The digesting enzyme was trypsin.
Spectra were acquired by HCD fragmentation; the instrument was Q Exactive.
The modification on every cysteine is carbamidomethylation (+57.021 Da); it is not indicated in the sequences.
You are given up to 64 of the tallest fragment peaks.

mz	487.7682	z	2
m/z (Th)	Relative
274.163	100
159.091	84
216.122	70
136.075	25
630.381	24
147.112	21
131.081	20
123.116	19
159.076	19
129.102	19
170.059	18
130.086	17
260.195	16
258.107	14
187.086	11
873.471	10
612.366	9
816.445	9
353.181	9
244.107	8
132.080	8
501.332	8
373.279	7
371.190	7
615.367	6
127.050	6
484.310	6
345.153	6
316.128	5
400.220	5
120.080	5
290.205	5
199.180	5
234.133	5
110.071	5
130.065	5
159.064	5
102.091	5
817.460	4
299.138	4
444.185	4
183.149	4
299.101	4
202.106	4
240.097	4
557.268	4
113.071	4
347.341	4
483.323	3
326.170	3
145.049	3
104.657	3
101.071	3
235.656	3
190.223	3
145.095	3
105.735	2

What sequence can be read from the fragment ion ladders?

The precursor has m/z 487.7682 and charge 2+, which gives a neutral mass of 973.522 Da.

The y ions, taken from the C-terminus, build up from water plus a proton (19.018):
y1 147.112: +128.094 = K
y2 260.195: +113.083 = L/I
y3 373.279: +113.084 = L/I
y4 501.332: +128.053 = Q
y5 630.381: +129.049 = E
y6 816.445: +186.064 = W
y7 873.471: +57.026 = G
How far from the last y ion to MH+? 101.06 = T

We read the b series from the N-terminus, starting from a proton (1.007):
b2 159.076: +158.069 = perhaps A + S, or G + T (order unknown)
b3 345.153: +186.077 = W

Assigned peptide TGWEQLLK, theoretical mass 973.523 Da. The steps do not tell L from I, so the letters chosen there are not shown by the ladders.

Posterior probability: 99%
Ions assigned: 101.07 imm Q, 129.10 y1-H2O, 130.09 y1-NH3, 131.08 a2, 147.11 y1, 159.08 b2, 159.09 imm W, 260.20 y2, 345.15 b3, 353.18 EQL-H2O internal, 371.19 EQL internal, 373.28 y3, 400.22 y6-NH3^2, 444.19 WEQ internal, 483.32 y4-H2O, 484.31 y4-NH3, 501.33 y4, 557.27 WEQL internal, 612.37 y5-H2O, 630.38 y5, 816.45 y6, 873.47 y7